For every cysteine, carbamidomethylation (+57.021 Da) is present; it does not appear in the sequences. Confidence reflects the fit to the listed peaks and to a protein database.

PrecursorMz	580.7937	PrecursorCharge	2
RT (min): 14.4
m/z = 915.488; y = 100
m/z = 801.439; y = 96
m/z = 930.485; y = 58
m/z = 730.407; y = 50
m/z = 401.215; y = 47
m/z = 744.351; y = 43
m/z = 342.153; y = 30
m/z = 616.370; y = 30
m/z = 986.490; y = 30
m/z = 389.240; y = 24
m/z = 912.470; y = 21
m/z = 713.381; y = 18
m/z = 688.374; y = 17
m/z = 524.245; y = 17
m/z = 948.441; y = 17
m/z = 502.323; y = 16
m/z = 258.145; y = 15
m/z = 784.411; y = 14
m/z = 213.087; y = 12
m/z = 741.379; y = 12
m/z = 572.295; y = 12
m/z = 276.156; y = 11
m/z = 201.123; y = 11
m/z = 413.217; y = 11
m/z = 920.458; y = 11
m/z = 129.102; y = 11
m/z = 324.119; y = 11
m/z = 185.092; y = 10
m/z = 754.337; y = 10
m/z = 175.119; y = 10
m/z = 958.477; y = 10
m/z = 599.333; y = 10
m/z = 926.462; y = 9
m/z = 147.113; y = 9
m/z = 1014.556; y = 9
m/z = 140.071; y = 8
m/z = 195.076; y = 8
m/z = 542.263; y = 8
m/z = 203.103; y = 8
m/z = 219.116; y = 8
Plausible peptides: {"ETEANNLLEK": "99%"}
Chemical formula: C48H81N13O20
Error: +0.7 ppm
Intensity explained: 49%
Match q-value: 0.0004
Protein: Proteasome subunit alpha type (PPAR00522_LOCUS17007, A0A7S0VDM3)
Position in protein: 171-180
Stretches of unproven order: E1-T2
Assigned peaks:
mz,ion
129.10,y1-H2O
147.11,y1
203.10,a2
213.09,b2-H2O
258.15,y2-H2O
276.16,y2
389.24,y3
413.22,int(ANNL)
502.32,y4
599.33,y5-NH3
616.37,y5
713.38,y6-NH3
730.41,y6
754.34,b7-H2O
784.41,y7-NH3
801.44,y7
912.47,y8-H2O
930.49,y8

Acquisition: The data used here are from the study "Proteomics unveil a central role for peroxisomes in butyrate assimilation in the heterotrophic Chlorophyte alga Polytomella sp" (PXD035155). The biological material was derived from Polytomella sp. SAG 198.80. Sample details: strain: SAG 198.80; material: cells; medium: HAP medium with acetate (1 gC/L); time: exponential growth phase. Proteins were cut into peptides with trypsin. What were the spectra measured on? Q Exactive HF.